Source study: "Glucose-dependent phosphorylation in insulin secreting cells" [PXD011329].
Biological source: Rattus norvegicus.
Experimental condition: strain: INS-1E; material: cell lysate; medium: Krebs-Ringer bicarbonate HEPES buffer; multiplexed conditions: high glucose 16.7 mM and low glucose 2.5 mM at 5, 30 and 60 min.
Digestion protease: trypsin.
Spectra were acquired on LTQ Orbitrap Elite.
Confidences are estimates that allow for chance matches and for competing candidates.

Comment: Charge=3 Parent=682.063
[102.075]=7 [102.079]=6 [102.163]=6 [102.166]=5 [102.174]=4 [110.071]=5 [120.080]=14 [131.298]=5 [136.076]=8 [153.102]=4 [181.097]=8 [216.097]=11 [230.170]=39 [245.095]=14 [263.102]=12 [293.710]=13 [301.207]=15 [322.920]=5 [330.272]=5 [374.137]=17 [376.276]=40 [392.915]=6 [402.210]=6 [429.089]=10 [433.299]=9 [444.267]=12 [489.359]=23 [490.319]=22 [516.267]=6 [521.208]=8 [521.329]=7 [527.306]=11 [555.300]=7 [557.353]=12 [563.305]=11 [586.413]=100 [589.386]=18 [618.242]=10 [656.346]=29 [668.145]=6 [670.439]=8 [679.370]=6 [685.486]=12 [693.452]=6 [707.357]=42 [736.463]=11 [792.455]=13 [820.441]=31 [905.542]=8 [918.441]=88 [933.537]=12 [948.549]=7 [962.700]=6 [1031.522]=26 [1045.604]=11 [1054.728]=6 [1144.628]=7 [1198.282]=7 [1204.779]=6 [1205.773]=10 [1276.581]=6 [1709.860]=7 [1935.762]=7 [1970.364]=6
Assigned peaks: 376.276 -> y1+; 489.359 -> y2+; 586.413 -> y3+; 293.710 -> y3++; 685.486 -> y4+; 301.207 -> b1+; 527.306 -> b3+; 656.346 -> b4+; 918.441 -> b6+; 1031.522 -> b7+; 216.097 -> internal SQ; 263.102 -> internal FD; 618.242 -> internal PEEFD; 120.080 -> immonium F; 230.170 -> cleaved tag
ID: (tmt)-APEEFDLLSQVPLK(tmt) (confidence 99%)
Formula: C89[13C]8H156N18[15N]2O27 | Matched intensity: 49% | Backbone bonds with an ion: 9 of 13 | Protein's organism: Rattus norvegicus | Observed mass: 2043.167 Da